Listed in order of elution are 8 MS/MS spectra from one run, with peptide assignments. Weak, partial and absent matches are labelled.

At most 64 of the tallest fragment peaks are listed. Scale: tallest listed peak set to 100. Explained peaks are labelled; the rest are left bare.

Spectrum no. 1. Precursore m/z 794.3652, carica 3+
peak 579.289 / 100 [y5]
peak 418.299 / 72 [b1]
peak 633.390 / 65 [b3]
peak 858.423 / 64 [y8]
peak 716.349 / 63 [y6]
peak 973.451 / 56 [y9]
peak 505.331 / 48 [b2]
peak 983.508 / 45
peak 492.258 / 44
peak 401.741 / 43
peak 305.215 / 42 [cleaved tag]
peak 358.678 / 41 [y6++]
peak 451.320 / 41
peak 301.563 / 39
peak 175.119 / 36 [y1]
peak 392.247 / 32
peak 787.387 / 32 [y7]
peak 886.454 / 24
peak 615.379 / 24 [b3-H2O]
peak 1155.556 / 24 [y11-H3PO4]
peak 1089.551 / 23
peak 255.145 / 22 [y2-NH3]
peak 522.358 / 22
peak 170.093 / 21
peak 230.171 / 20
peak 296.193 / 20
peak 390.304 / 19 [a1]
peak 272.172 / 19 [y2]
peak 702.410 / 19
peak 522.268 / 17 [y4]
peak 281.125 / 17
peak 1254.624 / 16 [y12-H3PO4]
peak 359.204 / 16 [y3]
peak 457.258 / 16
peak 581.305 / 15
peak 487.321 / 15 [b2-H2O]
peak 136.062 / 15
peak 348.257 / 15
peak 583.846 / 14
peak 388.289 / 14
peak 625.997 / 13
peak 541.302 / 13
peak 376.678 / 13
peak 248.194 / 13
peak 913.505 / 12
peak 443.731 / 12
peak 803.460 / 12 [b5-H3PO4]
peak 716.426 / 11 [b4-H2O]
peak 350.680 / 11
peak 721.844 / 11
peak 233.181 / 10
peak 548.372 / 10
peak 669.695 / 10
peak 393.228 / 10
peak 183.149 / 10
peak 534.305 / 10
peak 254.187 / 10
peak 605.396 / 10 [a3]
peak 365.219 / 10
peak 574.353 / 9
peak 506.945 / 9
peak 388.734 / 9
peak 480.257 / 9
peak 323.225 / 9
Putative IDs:
- (+304.21)-ISQTS(+79.97)QVS(+79.97)IDAAHGYSPR (confidence 55%)
- (+304.21)-ISQT(+79.97)SQVS(+79.97)IDAAHGYSPR (confidence 40%)
Protein match: Ryanodine receptor 2 (Ryr2, E9Q401)

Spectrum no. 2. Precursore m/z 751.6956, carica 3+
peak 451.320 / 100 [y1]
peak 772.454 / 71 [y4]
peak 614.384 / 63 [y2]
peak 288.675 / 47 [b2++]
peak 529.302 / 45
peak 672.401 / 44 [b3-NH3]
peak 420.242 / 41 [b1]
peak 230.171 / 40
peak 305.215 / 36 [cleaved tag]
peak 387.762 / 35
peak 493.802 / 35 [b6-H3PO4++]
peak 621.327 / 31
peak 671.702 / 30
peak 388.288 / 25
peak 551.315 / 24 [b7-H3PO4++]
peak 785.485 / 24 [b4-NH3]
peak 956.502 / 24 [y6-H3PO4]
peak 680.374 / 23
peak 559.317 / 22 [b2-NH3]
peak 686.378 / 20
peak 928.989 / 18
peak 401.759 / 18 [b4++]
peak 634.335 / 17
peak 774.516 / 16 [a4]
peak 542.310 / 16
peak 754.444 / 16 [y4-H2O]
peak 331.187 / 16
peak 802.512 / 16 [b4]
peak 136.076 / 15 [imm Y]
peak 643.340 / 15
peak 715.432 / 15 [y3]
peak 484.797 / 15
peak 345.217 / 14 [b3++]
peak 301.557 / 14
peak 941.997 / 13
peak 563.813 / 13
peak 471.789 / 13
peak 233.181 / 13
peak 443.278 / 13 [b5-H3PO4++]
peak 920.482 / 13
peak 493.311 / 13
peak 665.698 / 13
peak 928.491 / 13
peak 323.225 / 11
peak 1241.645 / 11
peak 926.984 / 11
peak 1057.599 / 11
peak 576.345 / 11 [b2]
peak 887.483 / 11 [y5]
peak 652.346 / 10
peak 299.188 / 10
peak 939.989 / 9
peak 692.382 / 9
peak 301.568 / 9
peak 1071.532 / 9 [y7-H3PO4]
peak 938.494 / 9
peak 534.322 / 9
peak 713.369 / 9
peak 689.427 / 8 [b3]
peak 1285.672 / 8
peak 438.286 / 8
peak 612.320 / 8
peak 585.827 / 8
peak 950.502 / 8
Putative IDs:
- (+304.21)-DRLIT(+79.97)TDS(+79.97)DGTYK(+304.21) (confidence 90%)
- (+304.21)-DRLITT(+79.97)DS(+79.97)DGTYK(+304.21) (confidence 5%)
Order not fixed by the main ion series: T5-S8

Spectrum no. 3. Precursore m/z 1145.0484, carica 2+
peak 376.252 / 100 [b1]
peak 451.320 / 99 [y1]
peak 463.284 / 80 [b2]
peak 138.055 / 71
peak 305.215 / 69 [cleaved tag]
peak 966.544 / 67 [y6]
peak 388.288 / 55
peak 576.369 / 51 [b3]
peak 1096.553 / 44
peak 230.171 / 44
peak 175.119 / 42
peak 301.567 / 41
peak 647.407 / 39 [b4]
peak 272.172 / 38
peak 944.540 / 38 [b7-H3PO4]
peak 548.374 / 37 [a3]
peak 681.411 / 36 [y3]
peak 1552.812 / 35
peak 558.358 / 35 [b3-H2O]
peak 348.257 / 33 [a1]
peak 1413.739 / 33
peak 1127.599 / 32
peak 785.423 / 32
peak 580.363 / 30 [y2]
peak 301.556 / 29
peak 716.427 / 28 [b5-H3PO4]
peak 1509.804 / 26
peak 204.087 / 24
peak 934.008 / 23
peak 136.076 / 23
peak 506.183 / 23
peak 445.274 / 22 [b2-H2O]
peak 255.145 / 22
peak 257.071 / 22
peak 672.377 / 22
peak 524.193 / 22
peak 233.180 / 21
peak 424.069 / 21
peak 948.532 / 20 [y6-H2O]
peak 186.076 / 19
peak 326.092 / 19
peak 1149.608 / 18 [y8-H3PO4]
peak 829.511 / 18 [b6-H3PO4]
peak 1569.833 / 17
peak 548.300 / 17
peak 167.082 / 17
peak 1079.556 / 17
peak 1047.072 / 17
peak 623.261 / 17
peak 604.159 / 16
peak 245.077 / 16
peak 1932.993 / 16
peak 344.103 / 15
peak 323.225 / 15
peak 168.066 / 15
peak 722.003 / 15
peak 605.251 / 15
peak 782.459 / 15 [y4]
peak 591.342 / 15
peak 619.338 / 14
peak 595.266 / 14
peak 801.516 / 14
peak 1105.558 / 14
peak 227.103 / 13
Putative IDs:
- (+304.21)-ASLAS(+79.97)LDS(+79.97)NPSTTEK(+304.21) (confidence 98%)
Protein match: Dedicator of cytokinesis protein 10 (Dock10, Q8BZN6); Order not fixed by the main ion series: S5-N9, P10-S11

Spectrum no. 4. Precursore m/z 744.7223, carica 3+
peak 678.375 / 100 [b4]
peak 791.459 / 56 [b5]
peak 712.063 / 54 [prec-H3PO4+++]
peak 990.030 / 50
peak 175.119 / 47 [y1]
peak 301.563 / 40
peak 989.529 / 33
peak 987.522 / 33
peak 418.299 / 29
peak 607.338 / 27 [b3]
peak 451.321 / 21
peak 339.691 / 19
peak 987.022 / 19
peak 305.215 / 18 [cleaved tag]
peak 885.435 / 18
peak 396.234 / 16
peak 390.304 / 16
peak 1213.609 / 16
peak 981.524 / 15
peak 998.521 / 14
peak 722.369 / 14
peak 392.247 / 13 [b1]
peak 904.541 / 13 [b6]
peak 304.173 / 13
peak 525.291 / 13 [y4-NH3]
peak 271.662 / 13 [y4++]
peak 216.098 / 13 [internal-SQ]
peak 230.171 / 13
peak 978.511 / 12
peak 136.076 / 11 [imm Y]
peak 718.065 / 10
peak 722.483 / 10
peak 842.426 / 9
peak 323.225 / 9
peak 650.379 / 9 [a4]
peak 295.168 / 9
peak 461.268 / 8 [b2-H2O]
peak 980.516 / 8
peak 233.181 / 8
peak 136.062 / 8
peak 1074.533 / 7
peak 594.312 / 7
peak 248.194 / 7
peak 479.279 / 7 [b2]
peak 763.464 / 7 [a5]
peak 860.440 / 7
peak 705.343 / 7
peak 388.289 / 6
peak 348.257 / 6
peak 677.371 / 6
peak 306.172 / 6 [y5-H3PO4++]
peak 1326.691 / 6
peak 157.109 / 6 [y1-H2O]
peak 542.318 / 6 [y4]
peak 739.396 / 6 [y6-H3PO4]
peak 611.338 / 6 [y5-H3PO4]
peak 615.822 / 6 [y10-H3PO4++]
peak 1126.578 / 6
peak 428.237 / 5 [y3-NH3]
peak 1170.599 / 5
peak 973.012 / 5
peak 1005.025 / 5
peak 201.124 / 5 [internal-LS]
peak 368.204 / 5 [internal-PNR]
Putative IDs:
- (+304.21)-SSQALLSQLYQS(+79.97)PNRR (confidence 99%)
Protein match: ELAV-like protein 4 (Elavl4, Q61701); Order not fixed by the main ion series: S7-S12, P13-R15

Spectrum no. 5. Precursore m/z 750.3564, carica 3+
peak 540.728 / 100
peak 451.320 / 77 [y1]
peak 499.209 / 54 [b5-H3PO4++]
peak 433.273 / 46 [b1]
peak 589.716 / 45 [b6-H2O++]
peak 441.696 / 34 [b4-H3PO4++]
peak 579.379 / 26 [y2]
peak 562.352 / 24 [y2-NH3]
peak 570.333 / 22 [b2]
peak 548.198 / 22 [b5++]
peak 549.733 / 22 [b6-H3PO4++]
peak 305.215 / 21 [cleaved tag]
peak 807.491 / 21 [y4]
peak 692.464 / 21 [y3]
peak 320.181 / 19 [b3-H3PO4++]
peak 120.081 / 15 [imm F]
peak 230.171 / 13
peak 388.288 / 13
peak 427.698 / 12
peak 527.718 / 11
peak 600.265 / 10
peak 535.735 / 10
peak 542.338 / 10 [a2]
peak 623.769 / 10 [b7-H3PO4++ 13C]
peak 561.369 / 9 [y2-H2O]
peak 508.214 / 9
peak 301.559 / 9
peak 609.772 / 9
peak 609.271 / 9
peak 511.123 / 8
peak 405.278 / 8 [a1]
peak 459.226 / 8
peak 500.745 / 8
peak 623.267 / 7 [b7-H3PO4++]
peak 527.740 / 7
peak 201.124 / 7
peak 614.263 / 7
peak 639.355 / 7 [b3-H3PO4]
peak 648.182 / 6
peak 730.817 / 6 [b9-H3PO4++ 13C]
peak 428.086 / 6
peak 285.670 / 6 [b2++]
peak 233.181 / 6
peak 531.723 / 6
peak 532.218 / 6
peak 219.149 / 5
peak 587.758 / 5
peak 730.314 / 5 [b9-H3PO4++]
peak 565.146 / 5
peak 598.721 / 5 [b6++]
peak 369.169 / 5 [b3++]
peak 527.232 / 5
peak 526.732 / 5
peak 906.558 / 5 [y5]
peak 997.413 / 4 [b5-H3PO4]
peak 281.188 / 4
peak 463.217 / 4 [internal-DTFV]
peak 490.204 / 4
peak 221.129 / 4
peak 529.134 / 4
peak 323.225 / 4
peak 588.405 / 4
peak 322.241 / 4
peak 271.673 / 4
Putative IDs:
- (+304.21)-QHS(+79.97)Y(+79.97)DTFVDLQK(+304.21) (confidence 95%)
- (+304.21)-QHS(+79.97)YDT(+79.97)FVDLQK(+304.21) (confidence 5%)
Protein match: Glutamate receptor ionotropic, NMDA 2B (Grin2b, Q01097); Order not fixed by the main ion series: Y4-D5

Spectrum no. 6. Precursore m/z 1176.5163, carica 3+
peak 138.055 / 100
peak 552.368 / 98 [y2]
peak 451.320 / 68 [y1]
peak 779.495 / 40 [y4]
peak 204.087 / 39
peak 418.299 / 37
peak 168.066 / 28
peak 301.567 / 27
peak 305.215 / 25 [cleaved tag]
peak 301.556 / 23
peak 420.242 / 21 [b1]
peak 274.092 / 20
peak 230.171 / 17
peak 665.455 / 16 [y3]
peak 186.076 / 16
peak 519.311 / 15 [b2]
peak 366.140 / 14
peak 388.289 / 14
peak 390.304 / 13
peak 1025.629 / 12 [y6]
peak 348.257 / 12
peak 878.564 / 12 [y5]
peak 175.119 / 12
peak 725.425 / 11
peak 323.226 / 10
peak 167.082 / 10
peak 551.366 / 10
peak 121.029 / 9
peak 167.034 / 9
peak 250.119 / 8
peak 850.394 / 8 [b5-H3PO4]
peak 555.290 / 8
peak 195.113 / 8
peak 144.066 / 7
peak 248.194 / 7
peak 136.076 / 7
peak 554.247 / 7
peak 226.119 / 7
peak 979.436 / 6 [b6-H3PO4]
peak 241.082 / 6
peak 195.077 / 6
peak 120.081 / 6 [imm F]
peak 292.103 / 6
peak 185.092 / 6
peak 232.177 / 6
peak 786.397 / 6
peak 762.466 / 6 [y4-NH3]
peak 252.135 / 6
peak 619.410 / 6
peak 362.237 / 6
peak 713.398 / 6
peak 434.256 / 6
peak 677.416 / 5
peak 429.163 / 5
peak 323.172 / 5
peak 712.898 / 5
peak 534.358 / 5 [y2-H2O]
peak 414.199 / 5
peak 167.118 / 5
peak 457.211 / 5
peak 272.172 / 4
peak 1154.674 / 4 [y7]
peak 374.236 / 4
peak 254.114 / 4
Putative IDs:
- (+304.21)-DVM(+15.99)S(+79.97)DETNNEETES(+79.97)PSQEFVNITK(+304.21) (confidence 45%)
- (+304.21)-DVM(+15.99)S(+79.97)DET(+79.97)NNEETESPSQEFVNITK(+304.21) (confidence 15%)
- (+304.21)-DVM(+15.99)S(+79.97)DETNNEETESPS(+79.97)QEFVNITK(+304.21) (confidence 10%)
- (+304.21)-DVM(+15.99)S(+79.97)DETNNEET(+79.97)ESPSQEFVNITK(+304.21) (confidence 5%)
- none of these (confidence 25%)

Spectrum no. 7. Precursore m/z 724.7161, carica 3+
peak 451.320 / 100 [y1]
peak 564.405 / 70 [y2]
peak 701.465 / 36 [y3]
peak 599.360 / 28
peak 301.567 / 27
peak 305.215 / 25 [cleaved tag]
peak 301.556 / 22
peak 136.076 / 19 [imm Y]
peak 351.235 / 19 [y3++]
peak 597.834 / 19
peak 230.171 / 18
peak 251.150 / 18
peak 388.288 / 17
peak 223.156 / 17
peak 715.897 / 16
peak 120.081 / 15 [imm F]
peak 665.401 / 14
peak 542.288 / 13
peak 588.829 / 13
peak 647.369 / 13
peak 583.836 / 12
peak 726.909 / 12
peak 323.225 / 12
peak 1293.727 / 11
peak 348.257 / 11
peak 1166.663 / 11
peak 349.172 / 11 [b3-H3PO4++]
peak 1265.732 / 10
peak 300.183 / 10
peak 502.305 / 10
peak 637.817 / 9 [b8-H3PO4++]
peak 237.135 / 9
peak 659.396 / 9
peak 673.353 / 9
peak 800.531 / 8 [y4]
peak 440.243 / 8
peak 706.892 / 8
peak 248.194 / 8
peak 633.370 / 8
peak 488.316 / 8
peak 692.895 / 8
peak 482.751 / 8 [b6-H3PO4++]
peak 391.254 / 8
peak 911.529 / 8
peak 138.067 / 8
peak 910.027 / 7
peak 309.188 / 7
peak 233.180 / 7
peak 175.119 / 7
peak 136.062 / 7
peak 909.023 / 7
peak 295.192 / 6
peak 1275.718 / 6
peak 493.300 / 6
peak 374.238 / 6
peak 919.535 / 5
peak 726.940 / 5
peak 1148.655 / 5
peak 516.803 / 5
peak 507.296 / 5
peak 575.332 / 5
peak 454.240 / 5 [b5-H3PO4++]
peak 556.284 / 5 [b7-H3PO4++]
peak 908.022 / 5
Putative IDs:
- (+304.21)-S(+79.97)RS(+79.97)PLGFYVHLK(+304.21) (confidence 98%)
Order not fixed by the main ion series: S1-Y8

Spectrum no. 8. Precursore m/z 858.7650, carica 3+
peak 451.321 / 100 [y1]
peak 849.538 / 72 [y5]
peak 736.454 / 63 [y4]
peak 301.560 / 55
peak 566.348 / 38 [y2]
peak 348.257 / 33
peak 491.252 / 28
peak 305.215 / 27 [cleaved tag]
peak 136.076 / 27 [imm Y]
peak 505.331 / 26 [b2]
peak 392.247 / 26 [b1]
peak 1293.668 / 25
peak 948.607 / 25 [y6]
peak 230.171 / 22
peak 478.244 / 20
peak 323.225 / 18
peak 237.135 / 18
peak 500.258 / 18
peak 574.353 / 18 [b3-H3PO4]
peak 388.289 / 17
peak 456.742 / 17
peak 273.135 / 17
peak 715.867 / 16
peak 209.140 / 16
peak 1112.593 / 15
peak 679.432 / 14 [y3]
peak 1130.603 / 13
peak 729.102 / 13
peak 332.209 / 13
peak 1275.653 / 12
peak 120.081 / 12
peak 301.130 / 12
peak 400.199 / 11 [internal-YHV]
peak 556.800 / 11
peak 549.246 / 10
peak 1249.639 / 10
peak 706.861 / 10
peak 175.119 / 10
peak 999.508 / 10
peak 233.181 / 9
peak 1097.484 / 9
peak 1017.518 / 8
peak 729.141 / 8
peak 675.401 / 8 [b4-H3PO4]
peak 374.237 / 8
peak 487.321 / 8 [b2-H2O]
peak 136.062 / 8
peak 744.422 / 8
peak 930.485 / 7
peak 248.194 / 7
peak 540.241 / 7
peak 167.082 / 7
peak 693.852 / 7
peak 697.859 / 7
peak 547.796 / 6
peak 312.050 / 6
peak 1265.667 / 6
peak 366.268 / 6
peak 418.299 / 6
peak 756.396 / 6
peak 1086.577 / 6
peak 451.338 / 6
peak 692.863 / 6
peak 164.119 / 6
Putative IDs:
- (+304.21)-SLS(+79.97)TS(+79.97)GESLYHVLGLDK(+304.21) (confidence 35%)
- (+304.21)-SLS(+79.97)TSGES(+79.97)LYHVLGLDK(+304.21) (confidence 30%)
- (+304.21)-SLS(+79.97)TSGESLY(+79.97)HVLGLDK(+304.21) (confidence 10%)
- (+304.21)-SLST(+79.97)S(+79.97)GESLYHVLGLDK(+304.21) (confidence 5%)
- none of these (confidence 20%)
Protein match: DnaJ homolog subfamily C member 5 (Dnajc5, P60904)

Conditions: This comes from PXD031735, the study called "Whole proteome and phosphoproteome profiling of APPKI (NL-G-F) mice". Origin (species): Mus musculus. Sample details: material: brain. Proteins were subjected to digestion with trypsin. These are HCD spectra acquired on Q Exactive HF.